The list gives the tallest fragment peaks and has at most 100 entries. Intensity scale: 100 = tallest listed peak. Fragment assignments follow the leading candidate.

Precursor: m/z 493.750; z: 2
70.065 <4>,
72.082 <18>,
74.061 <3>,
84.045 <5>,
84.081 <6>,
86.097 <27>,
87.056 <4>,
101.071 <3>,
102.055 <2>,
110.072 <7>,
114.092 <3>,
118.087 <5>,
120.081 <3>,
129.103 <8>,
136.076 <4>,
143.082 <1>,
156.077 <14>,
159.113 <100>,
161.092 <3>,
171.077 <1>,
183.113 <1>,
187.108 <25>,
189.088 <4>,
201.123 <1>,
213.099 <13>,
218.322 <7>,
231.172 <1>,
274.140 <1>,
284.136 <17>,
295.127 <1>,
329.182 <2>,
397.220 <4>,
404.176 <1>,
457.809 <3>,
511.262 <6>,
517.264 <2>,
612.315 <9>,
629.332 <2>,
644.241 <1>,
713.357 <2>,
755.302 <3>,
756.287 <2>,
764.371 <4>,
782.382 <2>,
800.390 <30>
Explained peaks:
* 156.077 = y1 +H
* 213.099 = y2 +G
* 284.136 = y3 +A
* 397.220 = y4 +I
* 511.262 = y5 +N
* 612.315 = y6 +T
* 713.357 = y7 +T
* 800.390 = y8 +S
* 187.108 = b2 +SV
* 274.140 = b3 +S
* 782.382 = y8-H2O
* 159.113 = a2
* 161.092 = internal ST-CO
* 171.077 = internal ST-H2O
* 189.088 = internal ST
* 329.182 = internal TNI
* 404.176 = internal STTN
* 72.082 = immonium V
* 74.061 = immonium T
* 86.097 = immonium L/I
* 87.056 = immonium N
* 110.072 = immonium H
Possible identities:
  SVSTTNIAGH (very strong)
Chemical formula: C40H67N13O16 | Calculated monoisotopic mass: 985.4829 Da | Explained intensity: 80% | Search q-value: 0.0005 | Source protein: Rho guanine nucleotide exchange factor 2 (ARHGEF2, Q92974) | Position in protein: 149-158 | Protein's organism: Homo sapiens | Observed mass: 985.485 Da | Order not fixed by the main ion series: S1-V2

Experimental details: Sampled organism(s): Homo sapiens. Sample details: extract: MHC class I immunoprecipitated peptides. Undigested sample; no protease applied. Instrument of acquisition: orbitrap.